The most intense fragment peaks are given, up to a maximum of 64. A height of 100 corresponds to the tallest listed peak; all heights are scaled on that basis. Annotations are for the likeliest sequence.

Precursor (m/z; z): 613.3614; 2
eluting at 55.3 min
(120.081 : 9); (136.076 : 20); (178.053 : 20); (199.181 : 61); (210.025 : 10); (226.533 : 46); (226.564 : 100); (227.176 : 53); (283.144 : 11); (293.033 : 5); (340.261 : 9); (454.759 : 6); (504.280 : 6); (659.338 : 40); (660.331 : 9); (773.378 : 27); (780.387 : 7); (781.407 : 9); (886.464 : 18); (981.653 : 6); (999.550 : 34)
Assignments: 659.338 = y6 | 773.378 = y7 +N | 886.464 = y8 +L | 999.550 = y9 +I | 227.176 = b2 +II | 340.261 = b3 +I | 199.181 = a2
Proposed sequence: IIILNPDNSVK
Match probability: 90%
Not ruled out: none found
Monoisotopic mass: 1224.7078 Da | Matched intensity: 48% | Cleavages seen: 4 of 10 | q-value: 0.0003

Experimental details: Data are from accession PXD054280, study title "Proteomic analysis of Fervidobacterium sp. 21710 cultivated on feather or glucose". Recorded for this sample: organism: Fervidobacterium sp; strain: DSM 21710; genome: CP126500. The digest was prepared with trypsin. Source instrument: Orbitrap Exploris 480.